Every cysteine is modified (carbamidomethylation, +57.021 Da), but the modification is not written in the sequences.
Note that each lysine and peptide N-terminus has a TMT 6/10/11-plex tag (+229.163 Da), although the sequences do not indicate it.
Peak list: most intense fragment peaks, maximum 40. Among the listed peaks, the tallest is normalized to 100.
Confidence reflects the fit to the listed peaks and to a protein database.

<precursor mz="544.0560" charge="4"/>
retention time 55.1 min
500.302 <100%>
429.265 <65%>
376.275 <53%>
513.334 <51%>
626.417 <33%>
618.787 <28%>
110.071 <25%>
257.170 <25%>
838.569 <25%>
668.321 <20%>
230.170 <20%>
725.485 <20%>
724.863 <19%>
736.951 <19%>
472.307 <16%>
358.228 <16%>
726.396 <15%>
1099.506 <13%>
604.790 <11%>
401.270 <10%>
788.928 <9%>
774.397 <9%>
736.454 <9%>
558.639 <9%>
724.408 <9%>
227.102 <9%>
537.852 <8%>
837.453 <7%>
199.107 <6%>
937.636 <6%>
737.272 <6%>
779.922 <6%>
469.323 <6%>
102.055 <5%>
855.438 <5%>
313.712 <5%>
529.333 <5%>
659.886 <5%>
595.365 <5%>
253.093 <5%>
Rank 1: GAAAPEEEDHVLVLHK
Probability correct: 99%
Elemental formula: C91[13C]8H159N23[15N]2O29
Calculated mass: 2172.1945 Da
Precursor error: +0.2 ppm
Share of listed intensity explained: 95%
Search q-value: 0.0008
Protein's organism: Felis catus
Specificity: one end was not made by the enzyme
Identified fragments:
500.302 <100%> [b4+]
429.265 <65%> [b3+]
376.275 <53%> [y1+]
513.334 <51%> [y2+]
626.417 <33%> [y3+]
618.787 <28%> [b10++]
110.071 <25%> [imm. H]
257.170 <25%> [y2++]
838.569 <25%> [y5+]
668.321 <20%> [b11++]
230.170 <20%> [tag ion]
725.485 <20%> [y4+]
724.863 <19%> [b12++]
736.951 <19%> [unknown]
472.307 <16%> [a4+]
358.228 <16%> [b2+]
726.396 <15%> [b6+]
1099.506 <13%> [b9+]
604.790 <11%> [unknown]
401.270 <10%> [a3+]
788.928 <9%> [y11++]
774.397 <9%> [b13++]
736.454 <9%> [unknown]
558.639 <9%> [y12+++]
724.408 <9%> [y10++]
227.102 <9%> [PE internal]
537.852 <8%> [y7++]
837.453 <7%> [y12++]
199.107 <6%> [PE-CO internal]
937.636 <6%> [y6+]
737.272 <6%> [PEEEDH internal]
779.922 <6%> [y11-H2O++]
469.323 <6%> [y6++]
102.055 <5%> [imm. E]
855.438 <5%> [b7+]
313.712 <5%> [y3++]
529.333 <5%> [y7-NH3++]
659.886 <5%> [y9++]
595.365 <5%> [y8++]
253.093 <5%> [DH internal]

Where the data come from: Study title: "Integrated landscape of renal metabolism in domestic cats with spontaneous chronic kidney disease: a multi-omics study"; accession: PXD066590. The specimen is from Felis catus. Experimental condition: material: kidney cortex. The enzyme used for digestion was trypsin. Instrument: Orbitrap Fusion Lumos.